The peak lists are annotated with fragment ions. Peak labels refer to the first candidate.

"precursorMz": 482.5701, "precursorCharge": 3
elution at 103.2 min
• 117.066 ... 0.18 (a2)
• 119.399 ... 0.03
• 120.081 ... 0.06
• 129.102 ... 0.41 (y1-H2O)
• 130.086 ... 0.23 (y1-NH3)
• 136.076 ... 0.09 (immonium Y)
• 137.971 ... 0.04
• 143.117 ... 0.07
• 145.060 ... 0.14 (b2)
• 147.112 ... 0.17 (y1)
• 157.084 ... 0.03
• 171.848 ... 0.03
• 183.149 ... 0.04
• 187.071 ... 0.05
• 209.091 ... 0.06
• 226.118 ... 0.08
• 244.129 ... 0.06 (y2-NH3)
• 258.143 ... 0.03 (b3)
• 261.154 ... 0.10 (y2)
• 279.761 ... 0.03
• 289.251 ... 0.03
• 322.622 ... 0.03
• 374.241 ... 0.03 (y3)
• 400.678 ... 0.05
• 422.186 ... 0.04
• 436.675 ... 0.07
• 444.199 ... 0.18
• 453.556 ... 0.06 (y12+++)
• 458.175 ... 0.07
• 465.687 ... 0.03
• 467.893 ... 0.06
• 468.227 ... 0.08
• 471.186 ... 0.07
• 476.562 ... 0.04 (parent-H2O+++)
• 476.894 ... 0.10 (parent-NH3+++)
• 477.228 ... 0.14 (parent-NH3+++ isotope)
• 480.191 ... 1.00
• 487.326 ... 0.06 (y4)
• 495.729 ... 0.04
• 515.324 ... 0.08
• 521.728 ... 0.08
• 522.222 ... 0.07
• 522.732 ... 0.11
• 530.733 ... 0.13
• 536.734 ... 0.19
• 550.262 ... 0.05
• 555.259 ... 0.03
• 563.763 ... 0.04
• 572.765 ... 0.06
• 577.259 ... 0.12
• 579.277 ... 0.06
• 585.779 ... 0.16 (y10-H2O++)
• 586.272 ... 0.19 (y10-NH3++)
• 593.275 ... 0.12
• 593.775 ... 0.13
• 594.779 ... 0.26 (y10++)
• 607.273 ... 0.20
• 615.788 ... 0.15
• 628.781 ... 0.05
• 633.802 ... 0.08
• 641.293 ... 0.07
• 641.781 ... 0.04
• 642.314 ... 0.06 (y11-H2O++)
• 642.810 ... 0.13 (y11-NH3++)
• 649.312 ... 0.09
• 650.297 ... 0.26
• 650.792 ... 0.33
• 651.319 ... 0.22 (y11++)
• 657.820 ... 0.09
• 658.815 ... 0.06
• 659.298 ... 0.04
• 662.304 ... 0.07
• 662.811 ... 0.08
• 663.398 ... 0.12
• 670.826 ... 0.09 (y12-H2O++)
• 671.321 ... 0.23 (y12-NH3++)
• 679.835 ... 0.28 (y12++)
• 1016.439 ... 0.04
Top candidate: SGLYGQVTDLLNK + a calcium ion in place of two protons (+37.947 Da) (site open) [0.90]
From protein: YugJ (BATR1942_13530, A0ABN3ZCA4)
Position in protein: 45-57
Neutral mass: 1444.688 Da

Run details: The sample was taken from Bacillus atrophaeus ATCC 9372. Recorded for this sample: strain: ATCC 9372; material: spores; extract: SDS-PAGE single band, trypsin digest. Digest: trypsin. Instrument of acquisition: Q Exactive HF.